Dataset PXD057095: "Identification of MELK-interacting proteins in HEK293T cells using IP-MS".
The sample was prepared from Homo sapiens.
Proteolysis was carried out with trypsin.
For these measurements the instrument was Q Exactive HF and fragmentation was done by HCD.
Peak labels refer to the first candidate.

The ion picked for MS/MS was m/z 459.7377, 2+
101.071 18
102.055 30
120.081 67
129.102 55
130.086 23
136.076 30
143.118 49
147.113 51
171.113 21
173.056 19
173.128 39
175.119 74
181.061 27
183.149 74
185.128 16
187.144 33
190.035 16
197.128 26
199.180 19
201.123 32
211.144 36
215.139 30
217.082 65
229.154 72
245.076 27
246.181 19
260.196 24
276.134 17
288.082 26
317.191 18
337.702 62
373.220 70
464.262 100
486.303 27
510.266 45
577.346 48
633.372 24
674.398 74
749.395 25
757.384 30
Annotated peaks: 102.055 -> Imm-E | 120.081 -> Imm-F | 175.119 -> y(1) | 217.082 -> a(2) | 245.076 -> b(2) | 317.191 -> y(3) | 337.702 -> y(6)++ | 464.262 -> y(4) | 577.346 -> y(5) | 674.398 -> y(6)
Match: DEPLFAAR, almost certain, 98%
Modified residues: none | Formula: C41H63N11O13 | Precursor mass error: +0.2 ppm | Matched intensity: 36% | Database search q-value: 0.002